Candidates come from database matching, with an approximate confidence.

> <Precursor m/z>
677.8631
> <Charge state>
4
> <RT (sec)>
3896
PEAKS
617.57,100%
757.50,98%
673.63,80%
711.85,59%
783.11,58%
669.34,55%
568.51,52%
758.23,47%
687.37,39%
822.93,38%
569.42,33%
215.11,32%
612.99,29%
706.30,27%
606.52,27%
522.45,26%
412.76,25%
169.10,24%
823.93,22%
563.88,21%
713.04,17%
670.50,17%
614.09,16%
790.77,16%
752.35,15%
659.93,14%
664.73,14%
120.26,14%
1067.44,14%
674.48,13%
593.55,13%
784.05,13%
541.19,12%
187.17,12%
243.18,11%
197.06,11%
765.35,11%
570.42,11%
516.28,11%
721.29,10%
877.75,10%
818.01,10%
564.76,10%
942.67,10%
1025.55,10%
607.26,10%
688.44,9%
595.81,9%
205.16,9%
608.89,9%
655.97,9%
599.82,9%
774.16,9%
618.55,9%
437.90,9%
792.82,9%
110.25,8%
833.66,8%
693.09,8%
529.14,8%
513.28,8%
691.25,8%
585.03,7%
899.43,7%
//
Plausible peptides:
- ELPVHGVQFHPESILSNHGTQILR: confident, 99%
PTMs: none
Formula: C121H190N36O35
Calculated mass: 2707.4194 Da
Precursor error: +1.4 ppm
Share of listed intensity explained: 43%
Bond coverage: 10 of 23
Fragment matches:
y4 529.14
y6 687.37
y7 2+ 412.76
y9 1025.55
y9 2+ 513.28
y14 2+ 783.11
y14 3+ 522.45
y17 3+ 659.93
y19 2+ 1067.44
y19 3+ 711.85
y20 3+ 757.50
y21 3+ 790.77
y22 3+ 822.93
b2 243.18
b15-H2O 2+ 833.66
b16-H2O 3+ 585.03
a2 215.11
precursor-H2O 4+ 673.63
imm H 110.25
imm F 120.26
y6 iso1 688.44

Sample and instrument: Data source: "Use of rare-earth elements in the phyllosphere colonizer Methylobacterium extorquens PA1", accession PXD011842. The sample is from Methylorubrum extorquens PA1. Sample details: strain: PA1; material: bacterial cells. Protein cleavage by trypsin. Spectra were recorded on Orbitrap Fusion using HCD fragmentation. Expect fragment mass errors of up to 0.5 m/z.